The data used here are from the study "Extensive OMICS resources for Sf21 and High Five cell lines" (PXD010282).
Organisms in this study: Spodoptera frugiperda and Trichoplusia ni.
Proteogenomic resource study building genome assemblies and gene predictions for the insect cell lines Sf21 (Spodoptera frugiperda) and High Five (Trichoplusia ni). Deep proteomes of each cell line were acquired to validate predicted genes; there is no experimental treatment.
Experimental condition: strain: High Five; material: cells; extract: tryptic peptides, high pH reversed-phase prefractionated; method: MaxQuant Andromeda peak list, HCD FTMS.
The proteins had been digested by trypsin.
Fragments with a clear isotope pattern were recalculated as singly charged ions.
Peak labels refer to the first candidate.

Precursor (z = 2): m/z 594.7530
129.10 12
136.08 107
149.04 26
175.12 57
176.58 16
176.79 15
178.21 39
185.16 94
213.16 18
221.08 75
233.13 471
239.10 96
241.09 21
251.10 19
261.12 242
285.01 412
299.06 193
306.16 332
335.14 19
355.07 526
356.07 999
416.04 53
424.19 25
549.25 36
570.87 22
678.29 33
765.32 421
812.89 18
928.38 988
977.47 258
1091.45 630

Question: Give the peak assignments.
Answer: y1 (175.12), y2 (306.16), y4 (549.25), y5 (678.29), y6 (765.32), y7 (928.38), y8 (1091.45), b2 (261.12), b3 (424.19), a2 (233.13), imm(Y) (136.08)

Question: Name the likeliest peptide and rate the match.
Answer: PYYSEQDMR
Chance of being right: 99%

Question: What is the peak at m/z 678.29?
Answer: The ion at m/z 678.29 is y5, corresponding to the last 5 residues (EQDMR), charge 1+.

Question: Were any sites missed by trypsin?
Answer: No site was missed.